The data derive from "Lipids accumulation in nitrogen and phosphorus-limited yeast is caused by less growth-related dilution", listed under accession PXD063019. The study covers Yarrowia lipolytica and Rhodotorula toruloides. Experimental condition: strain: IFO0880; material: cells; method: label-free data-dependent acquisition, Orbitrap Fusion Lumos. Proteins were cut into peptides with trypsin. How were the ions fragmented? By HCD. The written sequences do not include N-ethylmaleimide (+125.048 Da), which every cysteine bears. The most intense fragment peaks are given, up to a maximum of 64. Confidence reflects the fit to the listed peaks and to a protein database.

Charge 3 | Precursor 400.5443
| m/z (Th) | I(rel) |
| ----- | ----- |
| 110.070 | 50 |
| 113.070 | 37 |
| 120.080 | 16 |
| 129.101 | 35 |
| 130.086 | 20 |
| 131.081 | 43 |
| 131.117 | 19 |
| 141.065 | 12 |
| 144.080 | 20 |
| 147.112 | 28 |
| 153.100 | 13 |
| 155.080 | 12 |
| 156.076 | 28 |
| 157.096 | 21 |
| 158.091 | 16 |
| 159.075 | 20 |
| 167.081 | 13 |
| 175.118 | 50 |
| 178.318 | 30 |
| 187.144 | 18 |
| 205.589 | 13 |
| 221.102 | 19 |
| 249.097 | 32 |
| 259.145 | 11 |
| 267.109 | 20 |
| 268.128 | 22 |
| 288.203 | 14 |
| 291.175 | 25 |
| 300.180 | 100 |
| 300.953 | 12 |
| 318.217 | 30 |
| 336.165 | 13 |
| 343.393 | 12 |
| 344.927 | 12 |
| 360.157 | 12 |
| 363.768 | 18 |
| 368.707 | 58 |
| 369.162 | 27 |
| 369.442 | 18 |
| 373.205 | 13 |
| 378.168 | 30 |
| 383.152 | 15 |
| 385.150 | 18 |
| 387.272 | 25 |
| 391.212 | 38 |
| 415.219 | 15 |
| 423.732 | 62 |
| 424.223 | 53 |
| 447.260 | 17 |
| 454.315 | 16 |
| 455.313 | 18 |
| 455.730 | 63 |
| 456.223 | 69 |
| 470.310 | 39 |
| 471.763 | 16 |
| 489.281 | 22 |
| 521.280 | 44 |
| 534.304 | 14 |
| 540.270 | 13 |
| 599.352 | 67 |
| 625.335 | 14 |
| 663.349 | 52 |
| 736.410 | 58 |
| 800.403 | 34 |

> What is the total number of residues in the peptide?
Peptide length = 10 residues.

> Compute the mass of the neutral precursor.
1198.611 Da; that is (m/z − 1.00728) times 3.

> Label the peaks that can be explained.
175.12 y1 +R; 288.20 y2 +I; 387.27 y3 +V; 534.30 y4 +M(ox); 663.35 y5 +E; 800.40 y6 +H; 521.28 y8(2+) +LQ; 159.08 b2 +GT; 158.09 y1-NH3; 470.31 y4-CH4SO; 259.15 y4-NH3(2+); 599.35 y5-CH4SO; 736.41 y6-CH4SO; 455.73 y7-H2O(2+); 456.22 y7-NH3(2+); 489.28 y8-CH4SO(2+); 141.07 b2-H2O; 131.08 a2; 110.07 immonium H

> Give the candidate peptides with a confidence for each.
GTLQHEM(ox)VIR
Confidence in the match: 99%

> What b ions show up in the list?
b2.

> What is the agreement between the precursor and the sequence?
From the calculated m/z, 400.5449, an error of -1.5 ppm follows.

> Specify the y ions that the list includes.
y1, y2, y3, y4, y5, y6 and y8.